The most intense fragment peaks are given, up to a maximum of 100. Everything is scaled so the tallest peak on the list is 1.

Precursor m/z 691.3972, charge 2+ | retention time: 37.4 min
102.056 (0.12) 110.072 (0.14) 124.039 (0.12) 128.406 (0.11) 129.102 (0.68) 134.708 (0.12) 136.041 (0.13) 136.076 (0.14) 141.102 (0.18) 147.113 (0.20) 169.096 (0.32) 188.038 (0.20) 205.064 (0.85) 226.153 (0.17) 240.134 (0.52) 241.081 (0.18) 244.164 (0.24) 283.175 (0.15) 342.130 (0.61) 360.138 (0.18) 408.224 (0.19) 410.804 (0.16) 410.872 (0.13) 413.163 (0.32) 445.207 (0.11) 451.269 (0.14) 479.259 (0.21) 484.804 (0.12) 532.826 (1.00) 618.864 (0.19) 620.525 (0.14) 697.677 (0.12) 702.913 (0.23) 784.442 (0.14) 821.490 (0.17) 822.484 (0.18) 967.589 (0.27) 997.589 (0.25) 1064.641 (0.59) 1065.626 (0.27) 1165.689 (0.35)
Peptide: GM[Oxidation]IPPGTQLVKPK
Match probability: 90%
Next best: none found
Modified residues: oxidation on M2; Bond coverage: 5 of 12; Source protein: E3 ubiquitin-protein ligase MYCBP2 (Mycbp2, Q7TPH6); Residues: 2443-2455; Organism: Mus musculus; Residues the ladder does not order: G1-M2, P5-K11
Identified fragments:
y1-H2O+: 129.102
y1+: 147.113
b2+: 205.064
y2-H2O+: 226.153
y2+: 244.164
y10++: 532.826
y9+: 967.589
y10+: 1064.641

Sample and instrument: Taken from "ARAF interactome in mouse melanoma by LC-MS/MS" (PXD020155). The sample analysed here came from Mus musculus. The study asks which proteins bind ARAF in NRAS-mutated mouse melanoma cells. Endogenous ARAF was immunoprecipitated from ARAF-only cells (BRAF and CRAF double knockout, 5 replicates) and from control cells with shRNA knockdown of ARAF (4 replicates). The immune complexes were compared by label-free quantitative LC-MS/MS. Conditions of this sample: strain: NRAS-mutated mouse melanoma cells; material: cultured melanoma cells; medium: HAM F-12 with 10% fetal bovine serum; extract: anti-ARAF immunoprecipitation, on-bead tryptic digest. The protease used was trypsin. Recorded with HCD fragmentation (instrument: Q Exactive HF-X).